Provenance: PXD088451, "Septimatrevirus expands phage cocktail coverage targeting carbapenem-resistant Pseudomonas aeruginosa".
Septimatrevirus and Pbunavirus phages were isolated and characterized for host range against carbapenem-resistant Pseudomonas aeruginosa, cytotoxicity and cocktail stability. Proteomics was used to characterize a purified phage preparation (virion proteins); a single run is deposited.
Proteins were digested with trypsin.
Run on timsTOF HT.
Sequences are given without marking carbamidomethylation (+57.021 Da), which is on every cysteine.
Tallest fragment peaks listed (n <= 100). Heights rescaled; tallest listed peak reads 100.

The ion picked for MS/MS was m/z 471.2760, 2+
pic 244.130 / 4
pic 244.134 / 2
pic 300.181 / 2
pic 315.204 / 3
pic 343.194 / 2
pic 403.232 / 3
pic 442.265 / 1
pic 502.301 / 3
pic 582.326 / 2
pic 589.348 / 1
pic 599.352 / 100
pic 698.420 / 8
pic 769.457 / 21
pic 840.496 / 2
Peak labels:
| m/z | ion |
|---|---|
| 244.130 | b3 |
| 300.181 | y5 2+ |
| 315.204 | a4 |
| 343.194 | b4 |
| 403.232 | y3 |
| 502.301 | y4 |
| 582.326 | y5-NH3 |
| 599.352 | y5 |
| 698.420 | y6 |
| 769.457 | y7 |
| 840.496 | y8 |
Proposed sequence: TAAVPVIDR
Posterior probability: 99%
PTMs: none | Chemical formula: C41H72N12O13 | Share of listed intensity explained: 98% | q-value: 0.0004 | Precursor neutral mass: 940.537 Da